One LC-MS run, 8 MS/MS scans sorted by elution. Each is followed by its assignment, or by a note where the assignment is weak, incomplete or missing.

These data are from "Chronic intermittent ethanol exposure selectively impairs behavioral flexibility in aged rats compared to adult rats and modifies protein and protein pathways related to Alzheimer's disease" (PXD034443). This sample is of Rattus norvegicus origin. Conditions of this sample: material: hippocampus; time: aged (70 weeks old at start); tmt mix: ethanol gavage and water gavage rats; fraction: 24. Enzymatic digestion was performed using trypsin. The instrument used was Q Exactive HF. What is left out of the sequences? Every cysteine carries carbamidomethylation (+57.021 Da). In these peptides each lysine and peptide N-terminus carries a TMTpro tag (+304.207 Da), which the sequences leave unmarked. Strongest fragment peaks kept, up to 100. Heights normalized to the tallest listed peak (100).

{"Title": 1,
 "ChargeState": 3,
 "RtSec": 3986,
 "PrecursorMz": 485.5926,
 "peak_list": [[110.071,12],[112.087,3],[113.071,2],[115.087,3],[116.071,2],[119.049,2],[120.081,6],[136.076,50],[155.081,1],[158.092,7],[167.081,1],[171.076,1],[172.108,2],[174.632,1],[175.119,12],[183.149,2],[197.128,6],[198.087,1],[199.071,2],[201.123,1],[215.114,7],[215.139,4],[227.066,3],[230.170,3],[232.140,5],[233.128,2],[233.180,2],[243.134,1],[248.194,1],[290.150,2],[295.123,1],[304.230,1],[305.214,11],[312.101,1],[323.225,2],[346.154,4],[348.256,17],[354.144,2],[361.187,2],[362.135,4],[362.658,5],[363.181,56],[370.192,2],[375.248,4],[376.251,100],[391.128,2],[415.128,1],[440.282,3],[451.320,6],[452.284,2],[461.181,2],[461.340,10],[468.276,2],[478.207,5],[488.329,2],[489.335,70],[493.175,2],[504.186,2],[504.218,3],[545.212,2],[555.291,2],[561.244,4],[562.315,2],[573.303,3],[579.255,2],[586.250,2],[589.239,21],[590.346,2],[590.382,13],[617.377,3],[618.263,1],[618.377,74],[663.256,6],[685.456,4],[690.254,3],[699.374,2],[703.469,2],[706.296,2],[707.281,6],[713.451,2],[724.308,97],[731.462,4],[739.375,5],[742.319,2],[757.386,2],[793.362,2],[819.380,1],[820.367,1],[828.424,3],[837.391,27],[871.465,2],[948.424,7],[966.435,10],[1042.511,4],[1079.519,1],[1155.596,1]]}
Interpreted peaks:
y1	175.119
y2	232.140
y3	363.181
y4	478.207
y5	561.244
y6	724.308
y6 2+	362.658
y7	837.391
y8	966.435
y9	1079.519
b1	376.251
b2	489.335
b3	618.377
b4	731.462
y1-NH3	158.092
y2-NH3	215.114
y3-NH3	346.154
y4-NH3	461.181
y6-H2O	706.296
y6-NH3	707.281
y6-NH3 2+	354.144
y7-H2O	819.380
y7-NH3	820.367
y8-H2O	948.424
b4-H2O	713.451
a1	348.256
a2	461.340
a3	590.382
a4	703.469
int T(-h2o)D-CO	171.076
int T(-h2o)D	199.071
int IE-CO	215.139
int IE	243.134
int YT(-h2o)D	362.135
int YT(-h2o)DM	493.175
imm R-NH3	112.087
imm Y	136.076
whole tag	305.214
Call: AIEIYT(-h2o)DMGR
Confidence: likely
Runners-up: n/a
Observed mass: 1453.756 Da

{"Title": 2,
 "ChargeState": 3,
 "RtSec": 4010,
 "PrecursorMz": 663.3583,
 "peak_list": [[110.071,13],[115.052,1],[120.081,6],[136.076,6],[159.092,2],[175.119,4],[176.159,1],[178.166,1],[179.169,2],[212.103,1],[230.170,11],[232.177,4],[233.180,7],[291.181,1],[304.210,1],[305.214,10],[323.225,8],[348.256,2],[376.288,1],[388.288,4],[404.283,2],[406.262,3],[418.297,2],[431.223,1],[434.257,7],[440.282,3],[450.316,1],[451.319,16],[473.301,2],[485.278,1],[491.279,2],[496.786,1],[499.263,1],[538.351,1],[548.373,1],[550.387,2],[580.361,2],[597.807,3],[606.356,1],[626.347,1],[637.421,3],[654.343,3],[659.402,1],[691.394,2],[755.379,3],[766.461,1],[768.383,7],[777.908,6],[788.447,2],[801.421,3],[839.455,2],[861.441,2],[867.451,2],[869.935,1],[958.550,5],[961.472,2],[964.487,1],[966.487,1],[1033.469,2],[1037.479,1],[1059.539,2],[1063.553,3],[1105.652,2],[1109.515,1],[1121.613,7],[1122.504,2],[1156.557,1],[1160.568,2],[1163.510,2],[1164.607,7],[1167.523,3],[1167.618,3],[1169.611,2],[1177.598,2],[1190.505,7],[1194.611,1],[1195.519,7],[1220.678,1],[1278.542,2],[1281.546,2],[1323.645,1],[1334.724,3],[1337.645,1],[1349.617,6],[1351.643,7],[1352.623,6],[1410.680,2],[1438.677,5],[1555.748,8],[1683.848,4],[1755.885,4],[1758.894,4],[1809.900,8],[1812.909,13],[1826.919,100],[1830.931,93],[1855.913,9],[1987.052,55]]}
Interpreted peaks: no ion series assigned
Call: no peptide assigned
Observed mass: 1987.053 Da

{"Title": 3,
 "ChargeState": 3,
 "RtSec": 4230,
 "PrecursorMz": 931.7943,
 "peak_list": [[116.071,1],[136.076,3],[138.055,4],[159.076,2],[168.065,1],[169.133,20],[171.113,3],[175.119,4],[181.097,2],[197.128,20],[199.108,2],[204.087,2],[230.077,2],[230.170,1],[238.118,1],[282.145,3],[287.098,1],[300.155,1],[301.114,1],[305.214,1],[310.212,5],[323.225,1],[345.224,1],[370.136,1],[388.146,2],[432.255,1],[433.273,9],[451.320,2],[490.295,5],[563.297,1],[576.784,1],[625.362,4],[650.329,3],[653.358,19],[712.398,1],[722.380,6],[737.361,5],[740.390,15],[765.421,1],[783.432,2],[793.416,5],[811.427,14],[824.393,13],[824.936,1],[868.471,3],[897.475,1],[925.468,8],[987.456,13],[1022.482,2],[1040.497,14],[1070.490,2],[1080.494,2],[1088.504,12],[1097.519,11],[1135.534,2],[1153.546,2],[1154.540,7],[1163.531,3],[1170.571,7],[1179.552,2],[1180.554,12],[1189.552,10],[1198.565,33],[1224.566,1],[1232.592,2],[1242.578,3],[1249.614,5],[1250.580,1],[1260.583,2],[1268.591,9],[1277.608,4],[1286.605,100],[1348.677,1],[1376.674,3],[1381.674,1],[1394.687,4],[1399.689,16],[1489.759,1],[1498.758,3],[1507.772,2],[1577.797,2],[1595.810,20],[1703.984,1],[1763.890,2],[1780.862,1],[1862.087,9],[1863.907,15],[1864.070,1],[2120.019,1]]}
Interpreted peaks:
y1	175.119
y3	345.224
y4	432.255
y5	563.297
y6	650.329
y7	737.361
y8	824.393
y9	987.456
y10	1088.504
y11	1189.552
y12	1286.605
y13	1399.689
y14	1498.758
y15	1595.810
b1	433.273
b2	490.295
b3	653.358
b4	740.390
b5	811.427
b6	925.468
b7	1040.497
b8	1097.519
b9	1198.565
b11	1394.687
b12	1507.772
y10-H2O	1070.490
y12-H2O	1268.591
y13-H2O	1381.674
y15-H2O	1577.797
b4-H2O	722.380
b5-H2O	793.416
b7-H2O	1022.482
b8-NH3	1080.494
b9-H2O	1180.554
b10-H2O	1277.608
b11-H2O	1376.674
b12-H2O	1489.759
a3	625.362
a4	712.398
a5	783.432
a6	897.475
a9	1170.571
int SA	159.076
int PV-CO	169.133
int GI	171.113
int TP-H2O	181.097
int PV	197.128
int TP	199.108
int NN(deam)	230.077
int PTT-H2O	282.145
int NN(deam)G	287.098
int PTT	300.155
int ANN(deam)	301.114
int PVL	310.212
int SANN(deam)	388.146
imm Y	136.076
whole tag	305.214
Call: QGYSANN(deam)GTPVLPTTYSSSMSGIR
Confidence: near certain
Runners-up: n/a
Elemental formula: C113[13C]7H190N30[15N]2O42S
Precursor error: -0.0 ppm
Bonds covered: 22 of 23
Taxon: Rattus norvegicus
Observed mass: 2792.361 Da

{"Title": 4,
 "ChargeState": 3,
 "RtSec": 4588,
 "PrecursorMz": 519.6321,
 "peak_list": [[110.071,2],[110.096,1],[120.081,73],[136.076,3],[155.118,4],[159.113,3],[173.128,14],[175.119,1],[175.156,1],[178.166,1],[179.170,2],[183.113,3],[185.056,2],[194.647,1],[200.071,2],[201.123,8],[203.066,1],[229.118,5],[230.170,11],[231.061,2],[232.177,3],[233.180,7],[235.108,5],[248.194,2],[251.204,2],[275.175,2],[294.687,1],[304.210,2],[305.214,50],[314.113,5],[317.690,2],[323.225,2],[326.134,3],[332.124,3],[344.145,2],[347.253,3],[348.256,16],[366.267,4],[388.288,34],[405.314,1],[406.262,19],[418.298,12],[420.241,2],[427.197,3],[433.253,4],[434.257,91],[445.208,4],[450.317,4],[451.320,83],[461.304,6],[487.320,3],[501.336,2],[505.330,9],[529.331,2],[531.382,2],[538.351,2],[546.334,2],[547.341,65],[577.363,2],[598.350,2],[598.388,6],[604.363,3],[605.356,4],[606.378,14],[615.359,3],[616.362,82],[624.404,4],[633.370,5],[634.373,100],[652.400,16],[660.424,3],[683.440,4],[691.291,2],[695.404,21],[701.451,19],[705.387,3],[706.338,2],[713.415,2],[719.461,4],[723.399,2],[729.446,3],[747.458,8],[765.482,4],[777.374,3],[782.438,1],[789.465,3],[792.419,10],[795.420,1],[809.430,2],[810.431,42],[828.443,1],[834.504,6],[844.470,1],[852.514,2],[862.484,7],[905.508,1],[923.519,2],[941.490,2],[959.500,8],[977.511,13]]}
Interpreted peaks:
y1	451.320
y2	598.388
y3	695.404
y4	810.431
y5	923.519
b1	434.257
b2	547.341
b3	634.373
b4	747.458
b5	862.484
b6	959.500
y4-H2O	792.419
y5-H2O	905.508
b2-H2O	529.331
b3-H2O	616.362
b4-H2O	729.446
b5-H2O	844.470
b6-H2O	941.490
a1	406.262
a3	606.378
a4	719.461
int LS-CO	173.128
int LS-H2O	183.113
int LS	201.123
int LD	229.118
int LDD(-h2o)	326.134
imm F	120.081
whole tag	305.214
Call: ELSLDD(-h2o)FK
Confidence: likely
Runners-up: ELSLD(-h2o)DFK, long shot
Taxon: Rattus norvegicus
Observed mass: 1555.874 Da

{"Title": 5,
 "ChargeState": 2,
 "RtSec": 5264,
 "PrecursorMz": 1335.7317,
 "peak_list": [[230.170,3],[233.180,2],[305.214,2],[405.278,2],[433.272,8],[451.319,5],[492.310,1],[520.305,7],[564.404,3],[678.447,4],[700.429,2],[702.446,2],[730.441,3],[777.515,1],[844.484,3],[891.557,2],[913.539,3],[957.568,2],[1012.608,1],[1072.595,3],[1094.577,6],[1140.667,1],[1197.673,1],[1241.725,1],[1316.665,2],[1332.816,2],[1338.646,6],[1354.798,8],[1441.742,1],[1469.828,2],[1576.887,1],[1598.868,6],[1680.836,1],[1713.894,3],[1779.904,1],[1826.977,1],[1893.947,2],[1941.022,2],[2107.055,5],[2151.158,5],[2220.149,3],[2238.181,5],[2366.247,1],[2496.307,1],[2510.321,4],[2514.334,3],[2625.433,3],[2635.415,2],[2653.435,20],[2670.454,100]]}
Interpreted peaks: no ion series assigned
Call: no peptide assigned
Observed mass: 2669.449 Da

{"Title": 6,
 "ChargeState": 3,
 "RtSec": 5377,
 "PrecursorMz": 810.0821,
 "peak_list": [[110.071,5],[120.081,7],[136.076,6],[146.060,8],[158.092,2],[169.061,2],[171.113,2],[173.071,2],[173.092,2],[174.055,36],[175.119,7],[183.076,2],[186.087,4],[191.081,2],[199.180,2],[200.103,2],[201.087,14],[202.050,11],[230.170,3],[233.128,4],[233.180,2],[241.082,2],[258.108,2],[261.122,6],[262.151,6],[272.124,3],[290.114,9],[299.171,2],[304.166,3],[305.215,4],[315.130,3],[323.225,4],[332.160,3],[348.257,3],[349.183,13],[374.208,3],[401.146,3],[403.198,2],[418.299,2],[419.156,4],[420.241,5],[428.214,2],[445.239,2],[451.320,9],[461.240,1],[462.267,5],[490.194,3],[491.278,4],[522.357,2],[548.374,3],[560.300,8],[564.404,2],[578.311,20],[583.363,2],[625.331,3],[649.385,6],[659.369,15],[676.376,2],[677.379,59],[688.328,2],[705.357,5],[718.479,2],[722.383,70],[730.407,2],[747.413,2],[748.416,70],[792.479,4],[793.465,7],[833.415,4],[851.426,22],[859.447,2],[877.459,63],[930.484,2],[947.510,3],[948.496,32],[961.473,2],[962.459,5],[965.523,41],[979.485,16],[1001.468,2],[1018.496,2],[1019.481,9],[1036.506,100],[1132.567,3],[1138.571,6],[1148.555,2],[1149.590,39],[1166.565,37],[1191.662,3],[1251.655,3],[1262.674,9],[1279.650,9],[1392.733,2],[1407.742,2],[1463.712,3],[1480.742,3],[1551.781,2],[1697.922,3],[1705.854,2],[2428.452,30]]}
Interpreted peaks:
y1	175.119
y2	262.151
y3	349.183
y4	462.267
y5	625.331
y6	722.383
y7	851.426
y8	979.485
y9	1036.506
y10	1149.590
y11	1262.674
y12	1480.742
y13	1551.781
b1	420.241
b2	491.278
b3	578.311
b4	677.379
b5	748.416
b6	877.459
b7	948.496
b8	1166.565
b9	1279.650
b10	1392.733
y1-NH3	158.092
y3-NH3	332.160
y4-NH3	445.239
y5-H2O 2+	304.166
y6-NH3	705.357
y7-H2O	833.415
y8-H2O	961.473
y8-NH3	962.459
y9-H2O	1018.496
y9-NH3	1019.481
y10-NH3	1132.567
y12-NH3	1463.712
b3-H2O	560.300
b4-H2O	659.369
b5-H2O	730.407
b6-H2O	859.447
b7-H2O	930.484
b8-H2O	1148.555
a4	649.385
a8	1138.571
a9	1251.655
int VA	171.113
int AE-CO	173.092
int AE-H2O	183.076
int GQ	186.087
int AE	201.087
int PY-CO	233.128
int QE	258.108
int PY	261.122
int AEA	272.124
int AW(diox)	290.114
int LGQ	299.171
int GQE	315.130
int PYL	374.208
int EAW(diox)-H2O	401.146
int AW(diox)L	403.198
int EAW(diox)	419.156
int LGQE	428.214
int PYLS	461.240
int AEAW(diox)	490.194
imm Y	136.076
whole tag	305.215
Call: DASVAEAW(diox)LLGQEPYLSSR
Confidence: very likely
Runners-up: n/a
Elemental formula: C101[13C]7H167N25[15N]2O36
Precursor error: +0.1 ppm
Bonds covered: 18 of 18
Taxon: Rattus norvegicus
Observed mass: 2427.224 Da

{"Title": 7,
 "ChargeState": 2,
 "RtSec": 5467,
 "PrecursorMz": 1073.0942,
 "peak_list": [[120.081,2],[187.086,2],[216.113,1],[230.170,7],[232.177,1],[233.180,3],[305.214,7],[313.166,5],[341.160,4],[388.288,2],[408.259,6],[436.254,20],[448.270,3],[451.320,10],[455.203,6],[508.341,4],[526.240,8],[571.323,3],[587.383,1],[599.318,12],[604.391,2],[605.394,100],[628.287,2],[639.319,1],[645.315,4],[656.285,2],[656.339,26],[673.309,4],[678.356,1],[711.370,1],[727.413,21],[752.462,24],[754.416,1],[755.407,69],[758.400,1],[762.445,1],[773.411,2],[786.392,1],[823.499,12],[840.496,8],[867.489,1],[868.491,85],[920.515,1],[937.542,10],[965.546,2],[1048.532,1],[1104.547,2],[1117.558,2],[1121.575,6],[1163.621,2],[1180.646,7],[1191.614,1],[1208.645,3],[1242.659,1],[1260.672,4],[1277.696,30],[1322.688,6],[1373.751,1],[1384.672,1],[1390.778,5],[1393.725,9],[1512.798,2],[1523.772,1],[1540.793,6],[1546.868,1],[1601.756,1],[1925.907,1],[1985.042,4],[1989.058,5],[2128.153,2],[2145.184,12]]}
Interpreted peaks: no ion series assigned
Call: unassigned
Observed mass: 2144.174 Da

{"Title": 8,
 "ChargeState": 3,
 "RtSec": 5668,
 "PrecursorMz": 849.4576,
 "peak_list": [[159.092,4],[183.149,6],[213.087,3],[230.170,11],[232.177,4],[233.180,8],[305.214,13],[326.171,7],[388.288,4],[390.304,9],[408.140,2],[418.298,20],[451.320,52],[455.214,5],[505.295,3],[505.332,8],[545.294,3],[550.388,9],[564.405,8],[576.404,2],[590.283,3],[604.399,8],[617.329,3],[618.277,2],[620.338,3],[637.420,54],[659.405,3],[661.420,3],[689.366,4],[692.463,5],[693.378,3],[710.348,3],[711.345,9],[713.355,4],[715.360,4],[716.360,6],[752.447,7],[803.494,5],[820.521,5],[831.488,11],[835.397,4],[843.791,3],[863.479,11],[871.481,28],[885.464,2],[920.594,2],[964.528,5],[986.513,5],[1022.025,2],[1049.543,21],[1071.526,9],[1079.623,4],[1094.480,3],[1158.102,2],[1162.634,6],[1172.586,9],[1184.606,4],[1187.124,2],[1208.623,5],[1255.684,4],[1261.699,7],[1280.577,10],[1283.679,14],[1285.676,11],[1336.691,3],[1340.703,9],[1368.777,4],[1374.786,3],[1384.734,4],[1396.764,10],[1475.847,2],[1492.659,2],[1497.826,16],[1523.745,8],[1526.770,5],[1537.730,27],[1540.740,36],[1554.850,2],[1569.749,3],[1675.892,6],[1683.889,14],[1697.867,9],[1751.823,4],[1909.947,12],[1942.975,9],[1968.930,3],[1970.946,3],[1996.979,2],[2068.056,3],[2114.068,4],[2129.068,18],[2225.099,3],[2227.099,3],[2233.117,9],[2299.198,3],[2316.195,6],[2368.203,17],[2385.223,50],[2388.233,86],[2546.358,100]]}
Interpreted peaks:
y1	451.320
y2	550.388
y3	637.420
y4	752.447
y6	986.513
y7	1172.586
y8	1285.676
y9	1384.734
y10	1497.826
y12	1683.889
y15	1942.975
y17	2129.068
b1	418.298
b2	505.332
b3	604.399
b4	661.420
b6	863.479
b8	1049.543
b9	1162.634
b10	1261.699
b11	1374.786
b13	1697.867
b15	1909.947
b16	1996.979
y5-H2O	831.488
a1	390.304
a3	576.404
parent-NH3 3+	843.791
parent	2546.358
imm W	159.092
whole tag	305.214
Call: ISVGSDADLVIWDPDSVK and a sodium ion in place of a proton (+21.982 Da), position not fixed by the fragments
Confidence: very likely
Runners-up: n/a
Taxon: Rattus norvegicus
Observed mass: 2545.351 Da